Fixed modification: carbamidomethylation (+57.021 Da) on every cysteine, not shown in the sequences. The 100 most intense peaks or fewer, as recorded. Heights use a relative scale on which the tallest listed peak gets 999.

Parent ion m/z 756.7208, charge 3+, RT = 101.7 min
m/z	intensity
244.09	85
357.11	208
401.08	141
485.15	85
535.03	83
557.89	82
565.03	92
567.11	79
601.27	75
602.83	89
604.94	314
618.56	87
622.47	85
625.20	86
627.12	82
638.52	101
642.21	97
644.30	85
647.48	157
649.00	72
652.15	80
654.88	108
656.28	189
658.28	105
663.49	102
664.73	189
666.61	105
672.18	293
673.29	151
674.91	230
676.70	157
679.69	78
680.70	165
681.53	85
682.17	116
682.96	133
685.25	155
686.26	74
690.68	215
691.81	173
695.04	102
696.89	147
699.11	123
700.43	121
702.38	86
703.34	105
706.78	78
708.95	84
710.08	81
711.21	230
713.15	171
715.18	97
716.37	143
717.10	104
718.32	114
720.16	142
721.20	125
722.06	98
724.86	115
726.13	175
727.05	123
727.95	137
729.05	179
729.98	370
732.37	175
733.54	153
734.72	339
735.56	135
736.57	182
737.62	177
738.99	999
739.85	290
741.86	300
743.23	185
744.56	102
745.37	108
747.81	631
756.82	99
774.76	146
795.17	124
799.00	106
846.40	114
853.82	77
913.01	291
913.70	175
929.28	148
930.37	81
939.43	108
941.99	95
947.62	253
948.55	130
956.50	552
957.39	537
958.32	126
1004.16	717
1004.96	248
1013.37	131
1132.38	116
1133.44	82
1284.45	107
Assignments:
| m/z | ion |
|---|---|
| 244.09 | y2 |
| 357.11 | y3 |
| 672.18 | y6 |
| 743.23 | y7 |
| 929.28 | y9 |
| 656.28 | y13 2+ |
| 727.95 | b13 2+ |
| 799.00 | b15 2+ |
| 913.01 | b17 2+ |
| 956.50 | b18 2+ |
| 604.94 | b11-H2O 2+ |
| 1004.16 | b19-H2O 2+ |
| 673.29 | y6 M+1 |
| 930.37 | y9 M+1 |
Suggested sequence: LISAM(ox)DFYPTALDAADISIPK [highly likely, 90%]
Monoisotopic mass: 2267.1395 Da
Matched intensity: 21%
Bond coverage: 8 of 20
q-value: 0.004
Neutral mass: 2267.141 Da
Order taken from the database: L1-Y8, P9-L12, D16-I17, P20-K21

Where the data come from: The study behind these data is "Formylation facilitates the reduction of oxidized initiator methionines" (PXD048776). Material from Escherichia coli was analysed. Sample conditions: method: C18 nanoLC, Orbitrap Fusion Lumos, positive mode, DDA CID. The sample was digested using trypsin. Fragmentation mode: CID. Fragment m/z values are accurate only to about 0.5.